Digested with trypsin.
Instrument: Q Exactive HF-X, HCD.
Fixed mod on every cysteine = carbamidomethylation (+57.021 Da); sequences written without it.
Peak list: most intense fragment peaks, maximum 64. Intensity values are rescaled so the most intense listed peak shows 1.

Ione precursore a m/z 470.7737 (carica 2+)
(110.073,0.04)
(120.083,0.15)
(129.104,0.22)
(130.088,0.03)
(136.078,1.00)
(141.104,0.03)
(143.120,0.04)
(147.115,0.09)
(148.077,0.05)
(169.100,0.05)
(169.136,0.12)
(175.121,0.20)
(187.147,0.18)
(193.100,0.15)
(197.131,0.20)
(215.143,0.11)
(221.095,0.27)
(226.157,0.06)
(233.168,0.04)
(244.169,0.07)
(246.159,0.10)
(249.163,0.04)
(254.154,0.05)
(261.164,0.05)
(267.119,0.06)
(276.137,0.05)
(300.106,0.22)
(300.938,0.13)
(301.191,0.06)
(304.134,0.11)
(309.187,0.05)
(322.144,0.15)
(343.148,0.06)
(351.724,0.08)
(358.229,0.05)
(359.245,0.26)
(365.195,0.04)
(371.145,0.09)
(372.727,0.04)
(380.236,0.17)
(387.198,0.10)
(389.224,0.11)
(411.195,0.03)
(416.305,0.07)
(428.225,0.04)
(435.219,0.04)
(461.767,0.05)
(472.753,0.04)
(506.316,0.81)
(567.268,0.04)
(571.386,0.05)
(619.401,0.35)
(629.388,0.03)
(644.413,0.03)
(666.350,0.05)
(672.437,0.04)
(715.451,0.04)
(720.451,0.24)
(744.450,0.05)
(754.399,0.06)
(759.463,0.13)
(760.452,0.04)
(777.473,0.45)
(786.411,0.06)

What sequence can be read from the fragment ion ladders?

Converting the precursor at m/z 470.7737 (2+) to neutral mass gives 939.533 Da.

y ladder, starting at 19.018 for water plus a proton, read from the C-terminus:
y1 175.121: +156.103 = R
y2 246.159: +71.038 = A
y3 359.245: +113.086 = L/I
y4 506.316: +147.071 = F
y5 619.401: +113.085 = L/I
y6 720.451: +101.050 = T
y7 777.473: +57.022 = G
Subtracting the last y ion from MH+: 163.07 = Y

b series from the N-terminal end, starting value H+ (1.007):
b2 221.095: +220.088 = perhaps G + Y (order unknown)
b3 322.144: +101.049 = T

Spectrum assigned to YGTLFIAR (calc. 939.518 Da). The ladders do not distinguish L from I.

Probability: 99%
Annotated peaks:
- 136.08: imm Y
- 506.32: y4
- 777.47: y7
- 619.40: y5
- 221.10: b2
- 359.25: y3
- 720.45: y6
- 197.13: int TL-H2O
- 175.12: y1
- 187.15: int TL-CO
- 380.24: y7-H2O^2
- 120.08: imm F
- 322.14: b3
- 193.10: a2
- 759.46: y7-H2O
- 215.14: int TL
- 304.13: b3-H2O
- 246.16: y2
- 351.72: y6-H2O^2
- 461.77: prec-H2O^2
- 261.16: int LF
- 760.45: y7-NH3
- 233.17: int LF-CO